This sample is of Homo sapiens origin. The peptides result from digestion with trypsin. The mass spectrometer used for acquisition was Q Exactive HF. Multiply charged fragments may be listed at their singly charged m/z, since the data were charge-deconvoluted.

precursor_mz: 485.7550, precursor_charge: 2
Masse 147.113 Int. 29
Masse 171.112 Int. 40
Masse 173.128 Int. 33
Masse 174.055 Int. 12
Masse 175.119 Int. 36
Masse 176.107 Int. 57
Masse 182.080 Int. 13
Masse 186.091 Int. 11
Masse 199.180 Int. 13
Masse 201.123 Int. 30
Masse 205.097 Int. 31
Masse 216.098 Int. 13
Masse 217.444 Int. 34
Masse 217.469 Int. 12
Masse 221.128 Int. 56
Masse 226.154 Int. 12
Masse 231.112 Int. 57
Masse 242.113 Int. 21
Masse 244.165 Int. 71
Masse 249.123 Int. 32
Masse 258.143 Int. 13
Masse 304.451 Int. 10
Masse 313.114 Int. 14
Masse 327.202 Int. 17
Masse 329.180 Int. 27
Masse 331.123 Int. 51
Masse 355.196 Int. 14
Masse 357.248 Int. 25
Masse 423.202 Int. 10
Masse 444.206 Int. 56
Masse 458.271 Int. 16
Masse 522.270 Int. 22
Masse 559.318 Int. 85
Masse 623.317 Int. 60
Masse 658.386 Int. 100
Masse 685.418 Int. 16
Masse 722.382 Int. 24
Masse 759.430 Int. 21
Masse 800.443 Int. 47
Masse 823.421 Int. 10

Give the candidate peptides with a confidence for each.
FTVTVTM[Oxidation]R
Confidence in the match: 99%

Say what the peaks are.
mz,ion
175.12,y1
221.13,a2
231.11,b2-18
249.12,b2
423.20,y3
458.27,y4-64
522.27,y4
559.32,y5-64
623.32,y5
658.39,y6-64
722.38,y6
759.43,y7-64

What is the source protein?
Large ribosomal subunit protein bL28m (MRPL28, Q13084), residues 123 to 130.